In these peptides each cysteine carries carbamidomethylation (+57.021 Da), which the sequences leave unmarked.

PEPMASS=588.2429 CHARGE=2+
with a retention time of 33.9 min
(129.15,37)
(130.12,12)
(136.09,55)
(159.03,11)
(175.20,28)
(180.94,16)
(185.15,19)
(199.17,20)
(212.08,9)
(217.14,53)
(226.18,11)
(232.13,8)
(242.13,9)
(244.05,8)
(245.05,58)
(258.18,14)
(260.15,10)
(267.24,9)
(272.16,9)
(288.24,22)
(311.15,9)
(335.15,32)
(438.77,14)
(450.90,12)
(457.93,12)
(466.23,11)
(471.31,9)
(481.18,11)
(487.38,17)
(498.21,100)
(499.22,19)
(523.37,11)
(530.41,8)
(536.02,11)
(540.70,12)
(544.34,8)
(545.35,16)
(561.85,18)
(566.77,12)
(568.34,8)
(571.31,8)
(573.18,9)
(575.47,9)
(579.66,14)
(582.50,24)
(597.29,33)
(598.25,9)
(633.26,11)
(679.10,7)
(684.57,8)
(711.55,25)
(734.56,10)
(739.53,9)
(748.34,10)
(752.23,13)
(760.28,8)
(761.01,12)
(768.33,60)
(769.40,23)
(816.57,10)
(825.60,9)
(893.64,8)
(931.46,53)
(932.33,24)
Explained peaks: 136.09 imm Y | 175.20 y1 | 217.14 a2 | 245.05 b2 | 335.15 y2 | 466.23 y7^2+ | 481.18 y3-NH3 | 498.21 y3 | 499.22 y3 isotope | 597.29 y4 | 598.25 y4 isotope | 768.33 y6 | 769.40 y6 isotope | 931.46 y7 | 932.33 y7 isotope
Putative IDs:
1) DEYGNVYCR: 99%
PTMs: only the fixed ones
Theoretical neutral mass: 1174.4713 Da
Mass error: -0.1 ppm
Explained intensity: 48%
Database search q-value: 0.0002
Source protein: Glycine zipper domain-containing protein (KEC54_04725, A0AAX3WHR9)
Precursor neutral mass: 1174.471 Da
Stretches of unproven order: D1-E2, G4-N5

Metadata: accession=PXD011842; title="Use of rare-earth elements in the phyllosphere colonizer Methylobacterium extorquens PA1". The sample is from Methylorubrum extorquens PA1. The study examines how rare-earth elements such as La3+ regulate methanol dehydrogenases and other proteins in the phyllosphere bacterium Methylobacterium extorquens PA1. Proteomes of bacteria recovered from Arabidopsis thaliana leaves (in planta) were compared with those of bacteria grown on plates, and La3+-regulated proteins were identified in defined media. The sample: strain: PA1; material: bacterial cells. Digestion: trypsin. The peptide ions were fragmented by HCD; the mass spectrometer was Orbitrap Fusion. The fragment scans are low resolution (about ±0.5 m/z).